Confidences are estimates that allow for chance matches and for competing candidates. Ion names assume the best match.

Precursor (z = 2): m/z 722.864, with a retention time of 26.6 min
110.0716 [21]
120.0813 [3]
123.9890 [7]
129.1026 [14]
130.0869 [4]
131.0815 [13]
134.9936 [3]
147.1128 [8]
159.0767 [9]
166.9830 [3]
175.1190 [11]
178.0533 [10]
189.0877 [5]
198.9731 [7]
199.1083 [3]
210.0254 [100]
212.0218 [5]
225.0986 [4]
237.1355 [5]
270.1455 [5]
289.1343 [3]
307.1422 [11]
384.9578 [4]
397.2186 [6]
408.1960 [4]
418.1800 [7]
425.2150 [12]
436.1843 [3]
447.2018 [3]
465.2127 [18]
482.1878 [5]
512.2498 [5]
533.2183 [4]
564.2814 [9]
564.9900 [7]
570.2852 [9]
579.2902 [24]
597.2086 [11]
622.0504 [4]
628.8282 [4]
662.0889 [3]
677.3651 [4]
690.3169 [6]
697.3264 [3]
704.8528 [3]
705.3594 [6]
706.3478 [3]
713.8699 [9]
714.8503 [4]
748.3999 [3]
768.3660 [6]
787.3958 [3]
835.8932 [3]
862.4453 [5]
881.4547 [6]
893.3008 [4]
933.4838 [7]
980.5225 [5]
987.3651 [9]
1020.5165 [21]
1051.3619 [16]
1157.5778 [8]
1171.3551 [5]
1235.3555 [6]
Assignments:
mz,ion
147.1128,y1
307.1422,y2
408.1960,y3
465.2127,y4
564.2814,y5
677.3651,y6
748.3999,y7
862.4453,y8
933.4838,y9
1020.5165,y10
1157.5778,y11
579.2902,y11^2+
628.8282,y12^2+
189.0877,b2
425.2150,b4
512.2498,b5
697.3264,b7
768.3660,b8
881.4547,b9
980.5225,b10
129.1026,y1-H2O
130.0869,y1-NH3
289.1343,y2-H2O
447.2018,y4-H2O
570.2852,y11-H2O^2+
270.1455,b3-H2O
397.2186,a4
131.0815,internal SA-CO
159.0767,internal SA
225.0986,internal HS
237.1355,internal VH
110.0716,H immonium
ID: STVHSANALVGTC(+57.02)K
Probability: 0.99
Also possible: none found
Backbone bonds with an ion: 12 of 13
Protein match: Glucose-methanol-choline oxidoreductase N-terminal domain-containing protein (Esi_0003_0214, D7FW40)
Protein positions: 529-542
Order taken from the database: S1-T2

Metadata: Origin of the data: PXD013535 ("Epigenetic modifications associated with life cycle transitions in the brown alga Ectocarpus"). The material is from Ectocarpus siliculosus. Experimental condition: strain: Ec32; material: histones from isolated nuclei; extract: acid-extracted histones, SDS-PAGE gel band, protease digest. Digest: trypsin. Note that the data were acquired on Q Exactive HF-X with HCD fragmentation.